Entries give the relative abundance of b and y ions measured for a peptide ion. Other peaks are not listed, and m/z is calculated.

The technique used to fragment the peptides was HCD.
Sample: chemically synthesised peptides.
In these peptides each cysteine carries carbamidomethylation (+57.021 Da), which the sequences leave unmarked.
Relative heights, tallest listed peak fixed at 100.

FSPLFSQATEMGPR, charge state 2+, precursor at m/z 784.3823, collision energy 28
m/z 175.119 intensidad 6 (y1)
m/z 235.108 intensidad 6 (b2)
m/z 272.172 intensidad 4 (y2)
m/z 329.193 intensidad 7 (y3)
m/z 332.160 intensidad 5 (b3)
m/z 445.245 intensidad 11 (b4)
m/z 460.234 intensidad 6 (y4)
m/z 589.276 intensidad 3 (y5)
m/z 592.313 intensidad 4 (b5)
m/z 667.332 intensidad 100 (y12²⁺)
m/z 690.324 intensidad 15 (y6)
m/z 710.848 intensidad 9 (y13²⁺)
m/z 761.361 intensidad 19 (y7)
m/z 889.420 intensidad 15 (y8)
m/z 976.452 intensidad 42 (y9)
m/z 979.488 intensidad 8 (b9)
m/z 1123.520 intensidad 44 (y10)
m/z 1236.604 intensidad 5 (y11)
m/z 1333.657 intensidad 9 (y12)

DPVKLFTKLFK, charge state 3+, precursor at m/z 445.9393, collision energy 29
m/z 147.113 intensidad 33 (y1)
m/z 213.087 intensidad 30 (b2)
m/z 268.184 intensidad 8 (y4²⁺)
m/z 294.181 intensidad 28 (y2)
m/z 312.155 intensidad 16 (b3)
m/z 318.708 intensidad 17 (y5²⁺)
m/z 350.705 intensidad 2 (b6²⁺)
m/z 392.242 intensidad 18 (y6²⁺)
m/z 401.229 intensidad 3 (b7²⁺)
m/z 407.265 intensidad 49 (y3)
m/z 448.784 intensidad 27 (y7²⁺)
m/z 465.276 intensidad 4 (b8²⁺)
m/z 512.831 intensidad 100 (y8²⁺)
m/z 521.818 intensidad 8 (b9²⁺)
m/z 535.360 intensidad 24 (y4)
m/z 553.334 intensidad 24 (b5)
m/z 562.366 intensidad 96 (y9²⁺)
m/z 595.353 intensidad 7 (b10²⁺)
m/z 610.892 intensidad 54 (y10²⁺)
m/z 636.408 intensidad 34 (y5)
m/z 700.403 intensidad 10 (b6)
m/z 783.476 intensidad 25 (y6)
m/z 801.451 intensidad 5 (b7)
m/z 896.560 intensidad 34 (y7)
m/z 1024.655 intensidad 4 (y8)

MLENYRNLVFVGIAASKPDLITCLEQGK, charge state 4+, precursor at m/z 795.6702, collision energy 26
m/z 147.113 intensidad 8 (y1)
m/z 204.134 intensidad 6 (y2)
m/z 245.132 intensidad 11 (b2)
m/z 418.203 intensidad 6 (y7²⁺)
m/z 461.216 intensidad 8 (b7²⁺)
m/z 517.758 intensidad 23 (b8²⁺)
m/z 567.292 intensidad 19 (b9²⁺)
m/z 637.326 intensidad 9 (y11²⁺)
m/z 640.826 intensidad 16 (b10²⁺)
m/z 690.361 intensidad 14 (b11²⁺)
m/z 718.871 intensidad 21 (b12²⁺)
m/z 744.890 intensidad 16 (y13²⁺)
m/z 775.413 intensidad 17 (b13²⁺)
m/z 780.409 intensidad 39 (y14²⁺)
m/z 815.927 intensidad 60 (y15²⁺)
m/z 835.398 intensidad 21 (y7)
m/z 846.451 intensidad 26 (b15²⁺)
m/z 872.469 intensidad 31 (y16²⁺)
m/z 900.980 intensidad 100 (y17²⁺)
m/z 948.482 intensidad 15 (y8)
m/z 950.514 intensidad 31 (y18²⁺)
m/z 1024.048 intensidad 27 (y19²⁺)
m/z 1034.509 intensidad 11 (b8)
m/z 1133.577 intensidad 26 (b9)
m/z 1273.646 intensidad 18 (y11)
m/z 1436.735 intensidad 8 (b12)

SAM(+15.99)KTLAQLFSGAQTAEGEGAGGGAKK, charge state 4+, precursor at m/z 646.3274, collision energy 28
m/z 147.113 intensidad 11 (y1)
m/z 159.076 intensidad 10 (b2)
m/z 416.220 intensidad 4 (y10²⁺)
m/z 424.221 intensidad 22 (b8²⁺)
m/z 480.763 intensidad 21 (b9²⁺)
m/z 516.259 intensidad 5 (y12²⁺)
m/z 541.597 intensidad 11 (y18³⁺)
m/z 554.297 intensidad 5 (b10²⁺)
m/z 566.783 intensidad 5 (y13²⁺)
m/z 579.292 intensidad 3 (y19³⁺)
m/z 630.813 intensidad 7 (y14²⁺)
m/z 648.339 intensidad 6 (b6)
m/z 666.331 intensidad 13 (y15²⁺)
m/z 694.842 intensidad 45 (y16²⁺)
m/z 719.376 intensidad 14 (b7)
m/z 738.358 intensidad 100 (y17²⁺)
m/z 808.744 intensidad 6 (y25³⁺)
m/z 811.892 intensidad 75 (y18²⁺)
m/z 831.432 intensidad 11 (y10)
m/z 832.423 intensidad 6 (y26³⁺)
m/z 847.434 intensidad 24 (b8)
m/z 868.434 intensidad 23 (y19²⁺)
m/z 960.518 intensidad 14 (b9)
m/z 1031.512 intensidad 6 (y12)
m/z 1132.559 intensidad 6 (y13)